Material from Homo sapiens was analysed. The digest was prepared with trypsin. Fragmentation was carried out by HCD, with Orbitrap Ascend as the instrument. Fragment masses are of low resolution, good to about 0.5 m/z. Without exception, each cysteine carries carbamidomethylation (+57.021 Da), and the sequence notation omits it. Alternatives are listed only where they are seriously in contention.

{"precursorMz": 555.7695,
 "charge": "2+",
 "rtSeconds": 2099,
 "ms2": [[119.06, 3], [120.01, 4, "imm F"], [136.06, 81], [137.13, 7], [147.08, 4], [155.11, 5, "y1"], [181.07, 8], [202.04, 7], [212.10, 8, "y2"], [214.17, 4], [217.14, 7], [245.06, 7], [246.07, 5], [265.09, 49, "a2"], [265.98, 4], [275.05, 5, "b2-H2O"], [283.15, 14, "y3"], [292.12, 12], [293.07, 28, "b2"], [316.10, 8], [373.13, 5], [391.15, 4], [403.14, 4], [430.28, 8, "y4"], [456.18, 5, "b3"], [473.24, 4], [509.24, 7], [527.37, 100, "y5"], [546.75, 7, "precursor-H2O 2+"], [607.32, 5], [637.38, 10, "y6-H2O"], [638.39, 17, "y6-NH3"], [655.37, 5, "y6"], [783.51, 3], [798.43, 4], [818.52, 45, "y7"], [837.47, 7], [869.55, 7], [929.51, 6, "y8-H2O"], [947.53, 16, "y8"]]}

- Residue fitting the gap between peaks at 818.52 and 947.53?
  The gap amounts to 129.01; the matching residue is glutamate (E) at residue mass 129.04.

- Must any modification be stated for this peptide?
  Yes, it carries a heavy SILAC label on K9.

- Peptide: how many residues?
  Residues: 9.

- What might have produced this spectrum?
  YEYQPFAGK(+8)
Probability: 99%

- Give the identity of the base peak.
  The annotation at m/z 527.37 is y5, which stands for the last 5 residues (PFAGK), charge 1+.

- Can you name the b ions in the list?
  b2 and b3.

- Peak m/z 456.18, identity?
  The ion observed at m/z 456.18 is b3. It represents the first 3 residues (YEY), charge 1+.